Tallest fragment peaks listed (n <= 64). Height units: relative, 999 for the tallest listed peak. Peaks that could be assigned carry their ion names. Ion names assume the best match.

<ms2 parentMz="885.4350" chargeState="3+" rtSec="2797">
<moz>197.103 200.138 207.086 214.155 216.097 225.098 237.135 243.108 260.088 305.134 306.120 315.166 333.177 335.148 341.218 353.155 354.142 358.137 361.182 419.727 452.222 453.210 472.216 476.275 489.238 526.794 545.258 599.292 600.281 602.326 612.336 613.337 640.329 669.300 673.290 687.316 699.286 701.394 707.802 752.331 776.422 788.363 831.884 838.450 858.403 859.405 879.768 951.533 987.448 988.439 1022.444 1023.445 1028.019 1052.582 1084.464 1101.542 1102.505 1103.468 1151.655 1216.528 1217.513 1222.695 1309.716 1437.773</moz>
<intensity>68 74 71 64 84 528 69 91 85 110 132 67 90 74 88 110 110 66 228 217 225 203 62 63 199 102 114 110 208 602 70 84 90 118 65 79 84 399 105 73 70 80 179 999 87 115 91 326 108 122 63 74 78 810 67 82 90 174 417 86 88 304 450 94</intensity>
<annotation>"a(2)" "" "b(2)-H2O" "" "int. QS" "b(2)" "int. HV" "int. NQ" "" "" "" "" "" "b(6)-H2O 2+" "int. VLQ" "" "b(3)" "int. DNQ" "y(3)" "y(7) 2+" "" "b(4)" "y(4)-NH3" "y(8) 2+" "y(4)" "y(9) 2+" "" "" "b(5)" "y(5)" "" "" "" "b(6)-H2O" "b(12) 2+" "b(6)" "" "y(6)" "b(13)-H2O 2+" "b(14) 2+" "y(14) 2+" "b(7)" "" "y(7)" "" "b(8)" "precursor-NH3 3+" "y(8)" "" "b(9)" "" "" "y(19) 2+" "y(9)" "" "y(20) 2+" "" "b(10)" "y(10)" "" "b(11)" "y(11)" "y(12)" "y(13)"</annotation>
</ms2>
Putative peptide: HSQ(deam)VFSTAEDNQSAVTIHVLQGER [0.90]
Elemental formula: C112H176N34O41; Cleavages seen: 20 of 23; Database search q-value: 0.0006; Order not fixed by the main ion series: H1-S2, G22-R24

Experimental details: Taxonomy: Escherichia coli. The proteins were cleaved with trypsin. Precursors were fragmented using HCD; instrument: Q Exactive.